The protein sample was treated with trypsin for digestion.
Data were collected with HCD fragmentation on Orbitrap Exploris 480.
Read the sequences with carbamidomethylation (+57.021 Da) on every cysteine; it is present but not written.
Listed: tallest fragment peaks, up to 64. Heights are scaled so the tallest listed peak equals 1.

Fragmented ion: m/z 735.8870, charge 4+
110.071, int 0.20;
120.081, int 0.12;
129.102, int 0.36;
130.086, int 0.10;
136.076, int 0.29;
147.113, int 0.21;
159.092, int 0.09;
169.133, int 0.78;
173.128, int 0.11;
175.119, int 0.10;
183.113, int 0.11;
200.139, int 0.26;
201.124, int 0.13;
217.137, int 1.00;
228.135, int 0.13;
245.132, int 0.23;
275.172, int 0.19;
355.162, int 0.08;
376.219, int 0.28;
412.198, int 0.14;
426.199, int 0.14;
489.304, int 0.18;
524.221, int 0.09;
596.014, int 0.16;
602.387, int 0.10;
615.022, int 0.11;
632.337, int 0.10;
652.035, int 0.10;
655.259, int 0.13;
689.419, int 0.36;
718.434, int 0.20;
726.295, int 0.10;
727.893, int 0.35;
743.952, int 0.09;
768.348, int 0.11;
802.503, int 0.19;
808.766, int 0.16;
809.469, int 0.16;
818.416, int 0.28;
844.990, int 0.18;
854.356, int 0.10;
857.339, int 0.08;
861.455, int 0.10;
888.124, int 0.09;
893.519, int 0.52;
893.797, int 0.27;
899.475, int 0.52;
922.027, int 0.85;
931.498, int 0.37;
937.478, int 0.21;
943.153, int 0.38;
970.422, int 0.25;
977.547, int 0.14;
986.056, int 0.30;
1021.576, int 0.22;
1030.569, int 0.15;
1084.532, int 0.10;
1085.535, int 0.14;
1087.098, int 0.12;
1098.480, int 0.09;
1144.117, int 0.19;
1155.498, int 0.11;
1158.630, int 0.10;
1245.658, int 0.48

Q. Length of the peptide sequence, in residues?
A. 28 amino acid residues.

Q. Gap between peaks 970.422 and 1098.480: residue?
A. The gap comes to 128.058. The residue that fits is glutamine (Q), residue mass 128.059.

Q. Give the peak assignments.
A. 147.113 [y1 +K], 275.172 [y3 +GA], 376.219 [y4 +T], 489.304 [y5 +L], 602.387 [y6 +L], 689.419 [y7 +S], 802.503 [y8 +L], 743.952 [y14 2+], 809.469 [y15 2+ +M], 844.990 [y16 2+ +A], 893.519 [y17 2+ +P], 596.014 [y17 3+], 922.027 [y18 2+ +G], 615.022 [y18 3+], 986.056 [y19 2+ +Q], 1021.576 [y20 2+ +A], 1087.098 [y21 2+ +M], 1144.117 [y22 2+ +N], 808.766 [y23 3+ +H], 861.455 [y25 3+ +GT], 899.475 [y26 3+ +N], 943.153 [y27 3+ +M], 245.132 [b2 +IM], 768.348 [b7], 970.422 [b9 +MA], 1098.480 [b10 +Q], 1155.498 [b11 +G], 129.102 [y1-H2O], 130.086 [y1-NH3], 200.139 [y2-H2O], 201.124 [y2-NH3], 977.547 [y19-NH3 2+], 217.137 [a2], 110.071 [Imm-H]

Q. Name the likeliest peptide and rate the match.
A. IMNGTHNMAQGPAMSRKEALLSLLTGAK
Est. probability: 99%